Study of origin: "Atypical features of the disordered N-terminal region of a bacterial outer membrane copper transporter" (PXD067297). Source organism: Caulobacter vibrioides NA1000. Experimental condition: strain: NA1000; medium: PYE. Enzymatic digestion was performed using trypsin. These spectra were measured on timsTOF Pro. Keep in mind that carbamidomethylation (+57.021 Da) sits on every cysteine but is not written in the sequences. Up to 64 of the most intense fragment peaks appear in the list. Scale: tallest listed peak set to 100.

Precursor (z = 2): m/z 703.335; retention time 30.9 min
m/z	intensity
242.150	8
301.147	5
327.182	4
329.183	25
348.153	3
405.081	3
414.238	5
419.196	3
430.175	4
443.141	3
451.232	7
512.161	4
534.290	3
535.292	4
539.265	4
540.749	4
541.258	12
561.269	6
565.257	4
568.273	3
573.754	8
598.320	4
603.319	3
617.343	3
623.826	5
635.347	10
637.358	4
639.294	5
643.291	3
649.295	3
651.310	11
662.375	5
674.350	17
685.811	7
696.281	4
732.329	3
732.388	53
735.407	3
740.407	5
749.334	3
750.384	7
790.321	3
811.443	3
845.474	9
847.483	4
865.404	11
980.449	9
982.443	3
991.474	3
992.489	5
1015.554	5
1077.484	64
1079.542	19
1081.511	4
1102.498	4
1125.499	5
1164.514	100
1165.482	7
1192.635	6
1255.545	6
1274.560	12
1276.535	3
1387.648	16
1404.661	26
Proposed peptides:
#1 IQSPDDDLAFER, probability 99%
Mods: none | Explained intensity: 47% | Bond coverage: 8 of 11 | Source protein: DNA 3'-5' helicase (uvrD, A0A0H3C7U0) | Residues: 434-445 | Protein's organism: Caulobacter vibrioides | Measured neutral mass: 1404.655 Da
Peak assignments: 242.15 -> b2, 329.18 -> b3, 348.15 -> internal AFE, 443.14 -> internal PDDD, 451.23 -> y3, 541.26 -> b5, 573.75 -> y10-18^2+, 617.34 -> y5-18, 635.35 -> y5, 750.38 -> y6, 865.40 -> y7, 980.45 -> y8, 1077.48 -> y9, 1102.50 -> b10, 1164.51 -> y10, 1274.56 -> y11-18